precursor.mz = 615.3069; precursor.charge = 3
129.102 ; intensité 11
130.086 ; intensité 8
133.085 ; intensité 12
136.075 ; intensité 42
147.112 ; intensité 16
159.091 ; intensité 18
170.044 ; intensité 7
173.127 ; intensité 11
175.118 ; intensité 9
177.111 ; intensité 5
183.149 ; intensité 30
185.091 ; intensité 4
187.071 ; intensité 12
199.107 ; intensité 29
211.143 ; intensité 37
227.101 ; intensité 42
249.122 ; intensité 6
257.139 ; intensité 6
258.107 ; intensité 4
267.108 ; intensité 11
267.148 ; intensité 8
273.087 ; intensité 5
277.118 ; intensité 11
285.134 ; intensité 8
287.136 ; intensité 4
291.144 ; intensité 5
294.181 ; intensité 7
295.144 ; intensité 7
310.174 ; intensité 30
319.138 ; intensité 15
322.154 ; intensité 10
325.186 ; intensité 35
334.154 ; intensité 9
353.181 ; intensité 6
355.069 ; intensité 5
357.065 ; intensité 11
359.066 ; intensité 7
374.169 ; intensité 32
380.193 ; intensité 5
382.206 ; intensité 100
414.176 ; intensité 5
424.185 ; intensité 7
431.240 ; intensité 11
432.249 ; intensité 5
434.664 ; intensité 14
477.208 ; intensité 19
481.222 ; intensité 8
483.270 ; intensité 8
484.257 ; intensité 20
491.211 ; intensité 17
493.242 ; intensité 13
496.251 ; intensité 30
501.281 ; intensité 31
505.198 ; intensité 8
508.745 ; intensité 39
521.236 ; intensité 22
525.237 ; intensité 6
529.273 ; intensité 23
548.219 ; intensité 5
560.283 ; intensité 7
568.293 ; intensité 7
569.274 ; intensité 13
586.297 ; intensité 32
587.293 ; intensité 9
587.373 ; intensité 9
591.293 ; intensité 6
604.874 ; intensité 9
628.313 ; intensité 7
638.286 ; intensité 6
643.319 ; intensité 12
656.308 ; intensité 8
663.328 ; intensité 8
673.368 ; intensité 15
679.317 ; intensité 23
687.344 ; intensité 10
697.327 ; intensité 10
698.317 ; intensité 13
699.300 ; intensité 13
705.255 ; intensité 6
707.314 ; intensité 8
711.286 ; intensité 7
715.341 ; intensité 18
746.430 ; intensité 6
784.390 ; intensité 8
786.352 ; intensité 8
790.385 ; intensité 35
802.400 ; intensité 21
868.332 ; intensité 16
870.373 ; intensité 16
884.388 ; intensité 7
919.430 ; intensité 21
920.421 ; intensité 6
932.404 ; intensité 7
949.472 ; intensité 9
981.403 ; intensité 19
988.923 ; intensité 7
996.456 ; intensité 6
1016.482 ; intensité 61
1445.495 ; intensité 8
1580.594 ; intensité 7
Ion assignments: [(147.112, "y1 +K"), (310.174, "y2 +Y"), (496.251, "y3 +W"), (643.319, "y4 +F"), (790.385, "y5 +F"), (919.430, "y6 +E"), (1016.482, "y7 +P"), (508.745, "y7++"), (211.143, "b2 +[Delta:H(2)C(2)]-LA"), (325.186, "b3 +N"), (382.206, "b4 +G"), (529.273, "b5 +F"), (586.297, "b6 +G"), (715.341, "b7 +E"), (129.102, "y1-H2O"), (130.086, "y1-NH3"), (569.274, "b6-NH3"), (697.327, "b7-H2O"), (698.317, "b7-NH3"), (183.149, "a2"), (501.281, "a5"), (687.344, "a7"), (187.071, "GE internal"), (199.107, "PE-CO internal"), (227.101, "PE internal"), (249.122, "EF-CO internal"), (267.148, "FF-CO internal"), (277.118, "EF internal"), (295.144, "FF internal"), (319.138, "NGF internal"), (334.154, "FW internal"), (374.169, "PEF internal"), (424.185, "EFF internal"), (481.222, "FFW internal"), (521.236, "PEFF internal"), (707.314, "PEFFW internal"), (870.373, "PEFFWY internal"), (136.075, "imm. Y"), (159.091, "imm. W")]
Rank 1: [Delta:H(2)C(2)]-LANGFGEIPEFFWYK
Estimated confidence: probable, 90%
Mods: an acetaldehyde adduct on the N-terminus; Error: +0.4 ppm; Explained intensity: 62%; Cleavages seen: 13 of 14; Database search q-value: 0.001; Protein match: Larval serum protein 1 gamma chain (Lsp1gamma, P11997); Protein positions: 337-351; Precursor neutral mass: 1842.899 Da

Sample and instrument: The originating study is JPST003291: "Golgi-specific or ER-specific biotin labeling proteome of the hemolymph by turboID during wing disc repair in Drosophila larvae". Taxonomy: Drosophila melanogaster. Larval hemolymph was collected; biotinylated proteins were captured on NeutrAvidin beads, trypsin-digested and desalted on SDB tips. Peptides ran on EASY-nLC 1200 with a C18 nano column and Q Exactive in data-dependent mode, with label-free quantification. Proteolytic enzyme: trypsin. The instrument in this experiment was Q Exactive; ions were fragmented by HCD.